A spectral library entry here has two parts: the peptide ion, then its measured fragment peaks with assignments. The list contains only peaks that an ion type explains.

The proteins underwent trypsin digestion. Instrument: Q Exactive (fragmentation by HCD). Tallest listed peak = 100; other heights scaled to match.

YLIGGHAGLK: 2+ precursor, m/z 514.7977
101.071;5 AG-CO internal
110.071;20 immonium H
129.066;2 AG internal
129.102;22 y1-H2O+
130.086;16 y1-NH3+
136.075;100 immonium Y
147.112;24 y1+
171.112;4 IG internal
199.180;11 LI-CO internal
209.103;2 HA internal
227.175;3 LI internal
249.159;75 a2+
252.108;6 GGH internal
260.197;5 y2+
266.124;2 GHA internal
277.154;24 b2+
317.218;3 y3+
320.181;4 y7++
323.144;8 GGHA internal
365.191;4 IGGH internal
371.229;3 y4-NH3+
376.724;7 y8++
388.254;10 y4+
525.312;4 y5+
582.335;5 y6+
639.355;32 y7+
752.438;33 y8+
865.519;5 y9+
P(correct): 0.99